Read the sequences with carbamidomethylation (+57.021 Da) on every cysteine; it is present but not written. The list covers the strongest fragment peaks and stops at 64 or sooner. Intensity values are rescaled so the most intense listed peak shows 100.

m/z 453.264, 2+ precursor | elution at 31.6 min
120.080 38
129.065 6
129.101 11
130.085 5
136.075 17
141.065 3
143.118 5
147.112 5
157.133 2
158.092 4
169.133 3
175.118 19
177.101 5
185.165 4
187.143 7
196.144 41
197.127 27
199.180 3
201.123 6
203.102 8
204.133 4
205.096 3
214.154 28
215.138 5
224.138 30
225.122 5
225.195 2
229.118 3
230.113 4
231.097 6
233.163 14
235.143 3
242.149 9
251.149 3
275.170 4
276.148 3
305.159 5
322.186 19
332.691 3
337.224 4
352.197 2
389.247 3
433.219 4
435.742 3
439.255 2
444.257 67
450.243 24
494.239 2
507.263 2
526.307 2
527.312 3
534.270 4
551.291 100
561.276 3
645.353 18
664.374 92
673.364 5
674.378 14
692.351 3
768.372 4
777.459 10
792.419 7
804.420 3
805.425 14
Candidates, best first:
#1 QLITQFR (confidence 0.99)
Monoisotopic mass: 904.5131 Da; Precursor neutral mass: 904.513 Da; Order not shown by the fragments: none
Peak identities:
mz,ion
175.118,y1
322.186,y2
450.243,y3
551.291,y4
276.148,y4^2
664.374,y5
332.691,y5^2
777.459,y6
242.149,b2
158.092,y1-17
305.159,y2-17
433.219,y3-17
534.270,y4-17
224.138,b2-18
225.122,b2-17
337.224,b3-18
439.255,b4-17
214.154,a2
444.257,precursor-18^2
187.143,IT-28 internal
197.127,IT-18 internal
215.138,IT internal
230.113,TQ internal
120.080,immonium F

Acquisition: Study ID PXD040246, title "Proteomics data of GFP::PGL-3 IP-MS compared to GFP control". The biological source of the sample is Caenorhabditis elegans. Sample details: material: embryos; treatment: heat stress (26 °C); extract: GFP-Trap immunoprecipitation. The enzyme used for digestion was trypsin. MS instrument: Orbitrap Exploris 480 | fragmentation: HCD.